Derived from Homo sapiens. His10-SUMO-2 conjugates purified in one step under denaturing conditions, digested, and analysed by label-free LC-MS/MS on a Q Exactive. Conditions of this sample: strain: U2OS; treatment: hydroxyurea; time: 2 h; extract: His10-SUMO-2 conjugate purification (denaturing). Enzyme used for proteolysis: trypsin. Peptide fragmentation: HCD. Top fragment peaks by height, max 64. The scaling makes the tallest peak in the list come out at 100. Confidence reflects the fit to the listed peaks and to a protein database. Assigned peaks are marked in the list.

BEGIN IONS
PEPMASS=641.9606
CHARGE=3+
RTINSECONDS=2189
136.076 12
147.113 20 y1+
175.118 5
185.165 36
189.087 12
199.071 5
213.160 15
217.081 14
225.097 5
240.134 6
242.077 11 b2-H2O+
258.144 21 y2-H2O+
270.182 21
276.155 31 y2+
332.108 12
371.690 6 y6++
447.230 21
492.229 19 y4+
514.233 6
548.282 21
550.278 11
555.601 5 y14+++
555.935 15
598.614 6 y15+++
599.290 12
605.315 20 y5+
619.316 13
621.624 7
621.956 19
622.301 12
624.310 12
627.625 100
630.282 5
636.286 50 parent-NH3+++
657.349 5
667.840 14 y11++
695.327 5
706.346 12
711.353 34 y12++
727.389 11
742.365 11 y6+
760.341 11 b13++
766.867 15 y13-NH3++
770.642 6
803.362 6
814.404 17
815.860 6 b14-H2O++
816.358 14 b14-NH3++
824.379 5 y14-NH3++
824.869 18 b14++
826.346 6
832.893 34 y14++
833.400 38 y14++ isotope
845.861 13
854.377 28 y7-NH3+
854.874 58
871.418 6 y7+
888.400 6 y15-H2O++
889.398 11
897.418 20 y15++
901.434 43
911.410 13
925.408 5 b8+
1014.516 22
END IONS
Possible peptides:
1. (+43.01)-SEDQSHVVQEHLSEEK	0.99
Chemical formula: C78H122N24O33
Precursor error: -0.3 ppm
Matched intensity: 42%
Bonds covered: 12 of 15
From protein: Zinc finger protein 518A (ZNF518A, Q6AHZ1)
Position in protein: 358-373
Protein's organism: Homo sapiens